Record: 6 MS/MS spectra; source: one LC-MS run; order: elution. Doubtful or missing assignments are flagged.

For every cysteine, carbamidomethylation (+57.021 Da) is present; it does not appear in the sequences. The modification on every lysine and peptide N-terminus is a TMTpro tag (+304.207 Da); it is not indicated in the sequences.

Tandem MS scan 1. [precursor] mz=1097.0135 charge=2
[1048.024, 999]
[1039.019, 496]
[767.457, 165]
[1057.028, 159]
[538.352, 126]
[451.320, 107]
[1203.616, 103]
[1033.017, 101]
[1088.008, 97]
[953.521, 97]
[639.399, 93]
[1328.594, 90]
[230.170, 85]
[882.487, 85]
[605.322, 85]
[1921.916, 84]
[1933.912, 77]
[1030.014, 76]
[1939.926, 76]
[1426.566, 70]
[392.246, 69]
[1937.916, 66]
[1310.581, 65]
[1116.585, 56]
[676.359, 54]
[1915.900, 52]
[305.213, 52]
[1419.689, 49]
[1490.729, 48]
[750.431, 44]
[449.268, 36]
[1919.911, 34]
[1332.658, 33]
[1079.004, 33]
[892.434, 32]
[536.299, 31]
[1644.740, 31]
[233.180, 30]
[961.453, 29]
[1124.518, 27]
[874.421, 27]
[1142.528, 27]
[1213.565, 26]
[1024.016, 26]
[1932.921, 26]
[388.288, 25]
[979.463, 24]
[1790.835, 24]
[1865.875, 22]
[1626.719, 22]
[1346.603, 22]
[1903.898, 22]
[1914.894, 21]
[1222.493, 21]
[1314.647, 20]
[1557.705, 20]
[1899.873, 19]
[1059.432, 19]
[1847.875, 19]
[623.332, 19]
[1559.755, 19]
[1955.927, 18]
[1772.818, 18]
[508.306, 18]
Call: SGSS(+79.97)ASESYADQTSK - good
Molecular formula: C75[13C]14H144N19[15N]4O38P | Order not shown by the fragments: none
Fragment ions: precursor-H3PO4++ (1048.024) | y4+ (767.457) | y2+ (538.352) | y1+ (451.320) | y8+ (1203.616) | precursor-H2O++ (1088.008) | y6+ (953.521) | y3+ (639.399) | b11-H3PO4+ (1328.594) | y5+ (882.487) | b4-H3PO4+ (605.322) | b11+ (1426.566) | b1+ (392.246) | y7+ (1116.585) | b5-H3PO4+ (676.359) | tag ion (305.213) | y10+ (1419.689) | y11+ (1490.729) | y4-NH3+ (750.431) | b2+ (449.268) | y9+ (1332.658) | b7-H3PO4+ (892.434) | b3+ (536.299) | b14-H3PO4+ (1644.740) | b9-H3PO4+ (1142.528) | b10-H3PO4+ (1213.565) | b8-H3PO4+ (979.463) | b9-H2O+ (1222.493) | y9-H2O+ (1314.647) | b13-H3PO4+ (1557.705) | b8-H2O+ (1059.432) | y12-H3PO4+ (1559.755) | a3+ (508.306)

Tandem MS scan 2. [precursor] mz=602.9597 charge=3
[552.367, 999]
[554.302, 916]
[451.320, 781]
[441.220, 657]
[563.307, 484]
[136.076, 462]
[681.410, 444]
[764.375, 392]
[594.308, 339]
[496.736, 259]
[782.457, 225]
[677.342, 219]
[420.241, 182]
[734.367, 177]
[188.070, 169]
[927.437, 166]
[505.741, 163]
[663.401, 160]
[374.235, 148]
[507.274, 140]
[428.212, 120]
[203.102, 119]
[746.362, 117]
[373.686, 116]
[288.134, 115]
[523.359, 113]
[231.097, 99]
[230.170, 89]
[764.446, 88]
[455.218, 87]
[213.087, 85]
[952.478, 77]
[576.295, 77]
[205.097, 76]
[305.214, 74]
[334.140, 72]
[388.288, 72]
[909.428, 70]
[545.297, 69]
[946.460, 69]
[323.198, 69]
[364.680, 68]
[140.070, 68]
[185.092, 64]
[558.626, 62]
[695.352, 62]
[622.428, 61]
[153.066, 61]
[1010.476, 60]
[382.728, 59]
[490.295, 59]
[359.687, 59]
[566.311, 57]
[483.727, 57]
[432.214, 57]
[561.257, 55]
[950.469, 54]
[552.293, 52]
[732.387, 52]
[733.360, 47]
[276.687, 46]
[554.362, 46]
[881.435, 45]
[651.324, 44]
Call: DSSTS(+79.97)YTETK - good
Molecular formula: C61[13C]14H122N13[15N]4O31P | Order not shown by the fragments: S5-Y6
Fragment ions: y2+ (552.367) | y1+ (451.320) | imm Y (136.076) | y3+ (681.410) | b5-H3PO4+ (764.375) | b3+ (594.308) | y4+ (782.457) | b4-H2O+ (677.342) | b1+ (420.241) | b6-H3PO4+ (927.437) | y3-H2O+ (663.401) | b2+ (507.274) | internal TE-CO (203.102) | internal TE (231.097) | y4-H2O+ (764.446) | internal TE-H2O (213.087) | b3-H2O+ (576.295) | tag ion (305.214) | b4+ (695.352) | y4-H2O++ (382.728) | a3+ (566.311) | y2++ (276.687)

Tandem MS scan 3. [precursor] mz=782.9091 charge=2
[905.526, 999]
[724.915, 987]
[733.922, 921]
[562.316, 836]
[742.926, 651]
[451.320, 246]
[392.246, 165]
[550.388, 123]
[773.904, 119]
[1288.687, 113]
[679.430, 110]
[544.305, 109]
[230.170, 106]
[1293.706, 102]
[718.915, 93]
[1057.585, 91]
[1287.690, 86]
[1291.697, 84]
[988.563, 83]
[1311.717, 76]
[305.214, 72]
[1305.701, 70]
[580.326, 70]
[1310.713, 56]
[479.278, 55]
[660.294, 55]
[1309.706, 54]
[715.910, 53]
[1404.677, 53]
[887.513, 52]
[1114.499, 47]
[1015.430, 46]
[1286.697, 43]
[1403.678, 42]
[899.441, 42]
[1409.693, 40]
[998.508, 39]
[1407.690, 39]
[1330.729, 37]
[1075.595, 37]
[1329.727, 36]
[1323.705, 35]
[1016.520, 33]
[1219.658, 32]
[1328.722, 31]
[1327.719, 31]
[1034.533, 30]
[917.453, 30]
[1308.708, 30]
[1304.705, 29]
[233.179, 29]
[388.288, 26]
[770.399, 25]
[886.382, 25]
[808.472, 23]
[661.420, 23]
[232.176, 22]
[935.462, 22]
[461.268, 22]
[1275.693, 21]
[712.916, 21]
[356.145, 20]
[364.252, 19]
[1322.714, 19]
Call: SST(+79.97)PEEVK - firm
Molecular formula: C52[13C]14H112N11[15N]4O25P | Order not shown by the fragments: none
Fragment ions: y5+ (905.526) | precursor-H3PO4++ (733.922) | b3-H3PO4+ (562.316) | y1+ (451.320) | b1+ (392.246) | y2+ (550.388) | precursor-H2O++ (773.904) | y3+ (679.430) | y6-H3PO4+ (988.563) | tag ion (305.214) | b2+ (479.278) | b3+ (660.294) | y5-H2O+ (887.513) | b7+ (1114.499) | b6+ (1015.430) | y7-H3PO4+ (1075.595) | b7-H3PO4+ (1016.520) | b6-H3PO4+ (917.453) | b5+ (886.382) | y4+ (808.472) | y3-H2O+ (661.420) | b2-H2O+ (461.268) | internal PEE (356.145) | a1+ (364.252)

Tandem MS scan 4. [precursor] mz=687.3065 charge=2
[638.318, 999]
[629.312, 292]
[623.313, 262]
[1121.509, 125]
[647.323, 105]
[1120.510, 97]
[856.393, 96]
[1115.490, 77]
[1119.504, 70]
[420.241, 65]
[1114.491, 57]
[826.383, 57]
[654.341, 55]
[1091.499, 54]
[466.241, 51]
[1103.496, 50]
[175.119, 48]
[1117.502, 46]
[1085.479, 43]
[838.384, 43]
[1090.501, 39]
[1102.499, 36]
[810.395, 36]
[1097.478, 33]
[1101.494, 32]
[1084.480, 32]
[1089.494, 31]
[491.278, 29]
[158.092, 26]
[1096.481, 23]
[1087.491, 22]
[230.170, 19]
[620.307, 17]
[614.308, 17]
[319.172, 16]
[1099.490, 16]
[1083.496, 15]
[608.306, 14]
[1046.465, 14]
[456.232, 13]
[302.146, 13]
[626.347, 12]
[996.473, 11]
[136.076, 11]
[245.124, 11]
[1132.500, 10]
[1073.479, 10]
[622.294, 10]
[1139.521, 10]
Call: DAYSS(+79.97)FGSR - tentative; alternatively DAYS(+79.97)SFGSR - tentative
The peaks do not settle the modification site.
Fragment ions under the best match: precursor-H3PO4++ (638.318) | y8-H3PO4+ (856.393) | b1+ (420.241) | b3+ (654.341) | y4+ (466.241) | y1+ (175.119) | b5-H3PO4+ (810.395) | b2+ (491.278) | y1-NH3+ (158.092) | y3+ (319.172) | y3-NH3+ (302.146) | a3+ (626.347) | imm Y (136.076) | y2-NH3+ (245.124) | y6-H3PO4+ (622.294)

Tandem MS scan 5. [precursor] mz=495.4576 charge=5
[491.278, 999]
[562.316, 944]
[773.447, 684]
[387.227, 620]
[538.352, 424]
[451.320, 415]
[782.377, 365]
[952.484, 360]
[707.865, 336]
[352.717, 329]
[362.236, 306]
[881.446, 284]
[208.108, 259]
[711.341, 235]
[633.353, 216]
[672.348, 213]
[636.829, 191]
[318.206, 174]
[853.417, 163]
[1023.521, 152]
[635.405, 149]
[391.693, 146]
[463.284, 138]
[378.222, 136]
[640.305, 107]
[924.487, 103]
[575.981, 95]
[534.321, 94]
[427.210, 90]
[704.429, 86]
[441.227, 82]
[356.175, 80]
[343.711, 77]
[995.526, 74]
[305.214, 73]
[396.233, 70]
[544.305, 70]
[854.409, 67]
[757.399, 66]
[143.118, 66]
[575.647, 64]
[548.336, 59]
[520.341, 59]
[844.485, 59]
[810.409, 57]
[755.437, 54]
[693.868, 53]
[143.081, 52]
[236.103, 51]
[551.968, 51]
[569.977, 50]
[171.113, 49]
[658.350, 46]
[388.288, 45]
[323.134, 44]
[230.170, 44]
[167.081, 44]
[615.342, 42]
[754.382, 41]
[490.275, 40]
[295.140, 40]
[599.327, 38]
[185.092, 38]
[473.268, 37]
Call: GEAAAERPGEAAVASS(+79.97)PSK - firm
Molecular formula: C89[13C]14H172N25[15N]4O38P | Order not shown by the fragments: A5-E10, A14-S16
Fragment ions: b2+ (491.278) | b3+ (562.316) | y2+ (538.352) | y1+ (451.320) | b12++ (707.865) | y4-H3PO4++ (352.717) | b1+ (362.236) | b4+ (633.353) | b11++ (672.348) | b10++ (636.829) | y3++ (318.206) | y3+ (635.405) | a2+ (463.284) | a3+ (534.321) | y4-H3PO4+ (704.429) | tag ion (305.214) | y5-H3PO4++ (396.233) | b3-H2O+ (544.305) | b13++ (757.399) | internal AV-CO (143.118) | y2-H2O+ (520.341) | internal AA (143.081) | internal AV (171.113) | internal PS-H2O (167.081) | b4-H2O+ (615.342) | internal PS (185.092) | b2-H2O+ (473.268)

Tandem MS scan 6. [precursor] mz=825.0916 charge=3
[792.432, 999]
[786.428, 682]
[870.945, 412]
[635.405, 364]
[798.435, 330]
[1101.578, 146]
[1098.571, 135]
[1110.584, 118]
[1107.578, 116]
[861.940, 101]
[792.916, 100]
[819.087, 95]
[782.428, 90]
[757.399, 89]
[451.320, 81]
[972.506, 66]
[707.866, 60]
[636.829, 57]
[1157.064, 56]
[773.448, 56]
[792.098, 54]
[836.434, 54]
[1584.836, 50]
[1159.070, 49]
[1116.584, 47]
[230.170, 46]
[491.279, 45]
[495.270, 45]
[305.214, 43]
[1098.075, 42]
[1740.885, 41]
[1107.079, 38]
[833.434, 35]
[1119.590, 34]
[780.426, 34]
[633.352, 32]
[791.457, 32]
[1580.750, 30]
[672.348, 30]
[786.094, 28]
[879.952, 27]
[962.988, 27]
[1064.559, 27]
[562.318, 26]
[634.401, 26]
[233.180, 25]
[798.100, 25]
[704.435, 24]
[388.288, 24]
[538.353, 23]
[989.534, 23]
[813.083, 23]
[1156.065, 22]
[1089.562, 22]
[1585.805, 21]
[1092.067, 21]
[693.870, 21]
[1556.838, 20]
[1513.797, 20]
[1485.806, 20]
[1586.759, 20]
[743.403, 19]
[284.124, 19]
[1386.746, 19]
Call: GEAAAERPGEAAVASS(+79.97)PSK - firm
Molecular formula: C89[13C]14H172N25[15N]4O38P | Order not shown by the fragments: G1-E2, A5-E6, P8-E10
Fragment ions: precursor-H3PO4+++ (792.432) | b16-H3PO4++ (870.945) | y3+ (635.405) | b14++ (792.916) | precursor-H2O+++ (819.087) | b13++ (757.399) | y1+ (451.320) | b7-NH3+ (972.506) | b12++ (707.866) | b10++ (636.829) | b15++ (836.434) | b14+ (1584.836) | b2+ (491.279) | b7++ (495.270) | tag ion (305.214) | b16-H3PO4+ (1740.885) | b6+ (833.434) | b4+ (633.352) | y5-H3PO4+ (791.457) | b11++ (672.348) | b18-H3PO4++ (962.988) | b3+ (562.318) | y2+ (538.353) | b7+ (989.534) | a14+ (1556.838) | b13+ (1513.797) | a13+ (1485.806) | internal PGE (284.124) | y12-H3PO4+ (1386.746)

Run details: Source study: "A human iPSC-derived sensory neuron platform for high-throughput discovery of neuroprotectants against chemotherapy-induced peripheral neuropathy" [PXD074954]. The sample was obtained from Homo sapiens. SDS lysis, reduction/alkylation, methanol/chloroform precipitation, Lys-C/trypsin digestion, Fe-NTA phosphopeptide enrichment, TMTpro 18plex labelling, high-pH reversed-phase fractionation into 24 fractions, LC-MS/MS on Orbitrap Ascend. Sample conditions: run type: fraction series; extract: Fe-NTA phosphopeptide enrichment; fraction: 21. The proteins had been digested by trypsin. Instrument: Orbitrap Ascend, HCD.